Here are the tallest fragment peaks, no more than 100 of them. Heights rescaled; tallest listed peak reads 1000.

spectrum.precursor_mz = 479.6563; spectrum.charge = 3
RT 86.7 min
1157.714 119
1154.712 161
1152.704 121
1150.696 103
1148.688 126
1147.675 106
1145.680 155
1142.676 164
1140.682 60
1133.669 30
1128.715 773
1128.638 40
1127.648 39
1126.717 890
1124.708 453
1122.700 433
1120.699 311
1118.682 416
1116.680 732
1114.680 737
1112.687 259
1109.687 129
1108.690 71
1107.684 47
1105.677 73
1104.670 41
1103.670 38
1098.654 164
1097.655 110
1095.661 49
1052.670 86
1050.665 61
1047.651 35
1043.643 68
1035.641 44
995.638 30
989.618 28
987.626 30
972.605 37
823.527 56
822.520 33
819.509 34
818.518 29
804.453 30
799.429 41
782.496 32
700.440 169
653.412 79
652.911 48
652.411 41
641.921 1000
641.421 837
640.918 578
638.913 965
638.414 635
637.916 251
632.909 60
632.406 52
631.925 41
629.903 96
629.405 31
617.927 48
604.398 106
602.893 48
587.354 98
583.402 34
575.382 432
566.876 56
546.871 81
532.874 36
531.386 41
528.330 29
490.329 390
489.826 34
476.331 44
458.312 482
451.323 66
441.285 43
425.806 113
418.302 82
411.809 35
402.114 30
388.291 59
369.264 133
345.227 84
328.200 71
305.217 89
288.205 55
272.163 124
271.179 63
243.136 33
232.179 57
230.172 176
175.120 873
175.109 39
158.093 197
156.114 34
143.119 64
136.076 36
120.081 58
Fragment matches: 175.120 y1 | 458.312 y4 | 575.382 b5 2+ | 490.329 b3 2+ | 158.093 y1-NH3 | 700.440 y6 | 369.264 b1 2+ | 425.806 b2 2+ | 587.354 y5 | 305.217 tag ion | 345.227 y3 | 546.871 b4 2+ | 328.200 y3-NH3 | 271.179 y2-NH3 | 288.205 y2 | 441.285 y4-NH3 | 631.925 b6 2+
First choice: (tmtpro)-K(tmtpro)IEIGIR (confident, 99%)
Calculated monoisotopic mass: 1435.9372 Da | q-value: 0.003 | From protein: Low-density lipoprotein receptor-related protein 1B (Lrp1b, Q9JI18) | Species: Mus musculus | Precursor neutral mass: 1435.947 Da | Stretches of unproven order: none

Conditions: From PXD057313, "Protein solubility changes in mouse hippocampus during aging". Origin (species): Mus musculus. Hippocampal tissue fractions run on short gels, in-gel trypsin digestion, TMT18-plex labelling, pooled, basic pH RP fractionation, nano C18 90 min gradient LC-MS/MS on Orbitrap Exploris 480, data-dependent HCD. Sample conditions: run type: fraction series; material: hippocampus; fraction: 15. Proteolysis was carried out with trypsin. Spectra were recorded on Orbitrap Exploris 480 using HCD fragmentation.